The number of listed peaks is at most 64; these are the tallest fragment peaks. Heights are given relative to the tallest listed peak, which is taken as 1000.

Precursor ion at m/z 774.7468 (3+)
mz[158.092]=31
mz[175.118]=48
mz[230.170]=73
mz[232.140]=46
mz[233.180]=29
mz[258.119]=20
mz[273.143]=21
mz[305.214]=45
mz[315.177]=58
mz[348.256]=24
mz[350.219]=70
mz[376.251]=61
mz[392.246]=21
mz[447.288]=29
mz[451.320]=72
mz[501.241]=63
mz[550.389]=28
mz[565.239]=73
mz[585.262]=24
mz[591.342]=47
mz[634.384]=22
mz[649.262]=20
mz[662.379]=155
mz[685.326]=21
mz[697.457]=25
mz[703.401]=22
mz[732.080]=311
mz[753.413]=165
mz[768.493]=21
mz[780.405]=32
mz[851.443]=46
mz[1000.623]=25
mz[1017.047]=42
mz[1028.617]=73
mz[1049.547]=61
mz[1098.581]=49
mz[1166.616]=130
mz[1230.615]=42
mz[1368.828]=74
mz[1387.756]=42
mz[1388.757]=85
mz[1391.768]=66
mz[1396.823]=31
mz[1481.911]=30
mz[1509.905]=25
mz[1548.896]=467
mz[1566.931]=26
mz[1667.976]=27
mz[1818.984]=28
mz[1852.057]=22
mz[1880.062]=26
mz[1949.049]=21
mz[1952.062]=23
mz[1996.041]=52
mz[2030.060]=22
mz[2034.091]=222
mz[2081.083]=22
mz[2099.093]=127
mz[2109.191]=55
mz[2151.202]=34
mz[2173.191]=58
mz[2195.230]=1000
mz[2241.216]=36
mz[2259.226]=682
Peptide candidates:
1. [TMTpro]-AASGAPLRPATVLGTM[Oxidation]EM[Oxidation]GR | very high, 99%
Theoretical neutral mass: 2321.2156 Da
Precursor error: +1.3 ppm
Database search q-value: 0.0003
Source protein: Aflatoxin B1 aldehyde reductase member 2 (Akr7a2, Q8CG76)
Protein's organism: Mus musculus
Neutral mass: 2321.219 Da
Ions assigned: y1-NH3+ 158.09, y1+ 175.12, y2+ 232.14, tag ion 305.21, y3-CH4SO+ 315.18, a1+ 348.26, b1+ 376.25, b2+ 447.29, b4+ 591.34, a5+ 634.38, b5+ 662.38, precursor-CH4SO+++ 753.41, a8+ 1000.62, b8+ 1028.62, y12-CH4SO+ 1230.62, a12+ 1368.83, b12+ 1396.82, a13+ 1481.91, b13+ 1509.91, b14+ 1566.93, b15+ 1667.98, b17-CH4SO+ 1880.06

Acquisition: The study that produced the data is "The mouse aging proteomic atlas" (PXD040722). Taxon: Mus musculus. Sample details: strain: C57BL/6J; genotype: wild type; mixed in run: ages 6, 15, 24 and 30 months. The enzyme used for digestion was trypsin. The mass spectrometer was Orbitrap Fusion Lumos.